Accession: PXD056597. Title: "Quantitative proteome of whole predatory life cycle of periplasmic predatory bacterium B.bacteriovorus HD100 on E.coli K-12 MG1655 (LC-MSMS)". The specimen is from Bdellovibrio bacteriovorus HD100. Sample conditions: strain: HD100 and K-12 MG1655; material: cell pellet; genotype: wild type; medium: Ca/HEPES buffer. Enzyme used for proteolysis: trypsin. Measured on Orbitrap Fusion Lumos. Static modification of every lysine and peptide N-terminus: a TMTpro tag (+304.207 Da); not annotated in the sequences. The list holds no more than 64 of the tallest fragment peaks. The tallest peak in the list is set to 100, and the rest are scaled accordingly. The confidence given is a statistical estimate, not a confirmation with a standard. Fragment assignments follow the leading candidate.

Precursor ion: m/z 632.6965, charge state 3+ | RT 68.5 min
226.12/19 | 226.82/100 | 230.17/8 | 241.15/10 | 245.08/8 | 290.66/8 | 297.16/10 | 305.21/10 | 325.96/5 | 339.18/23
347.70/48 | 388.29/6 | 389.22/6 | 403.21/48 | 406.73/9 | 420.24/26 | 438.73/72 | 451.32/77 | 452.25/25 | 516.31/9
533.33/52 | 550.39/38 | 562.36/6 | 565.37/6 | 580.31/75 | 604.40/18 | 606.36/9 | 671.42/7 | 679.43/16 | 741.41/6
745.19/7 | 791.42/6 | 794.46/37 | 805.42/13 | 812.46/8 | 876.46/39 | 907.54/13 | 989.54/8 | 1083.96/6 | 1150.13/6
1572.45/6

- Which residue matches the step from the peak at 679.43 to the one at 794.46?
  The residue mass of aspartate (D) is 115.03, which matches the gap of 115.03.

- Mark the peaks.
  297.16 internal-PQA | 305.21 intact tag | 389.22 y4-NH3(2+) | 451.32 y1 | 452.25 b1 | 516.31 b2-CH4SO | 550.39 y2 | 580.31 b2 | 679.43 y3 | 794.46 y4 | 805.42 b4 | 812.46 b5-CH4SO | 876.46 b5 | 907.54 y5 | 989.54 b6

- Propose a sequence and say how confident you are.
  M(ox)QPQAIIDEVK [confident]

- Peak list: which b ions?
  b1, b2, b4, b5 and b6.

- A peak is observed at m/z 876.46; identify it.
  That's b5 at m/z 876.46, in other words the first 5 residues (MQPQA), charge 1+.

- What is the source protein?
  NADH-quinone oxidoreductase subunit F (nuoF, Q6MIR7), residues 37 to 47.

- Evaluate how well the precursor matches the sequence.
  A theoretical m/z of 632.6967 puts the error at -0.3 ppm.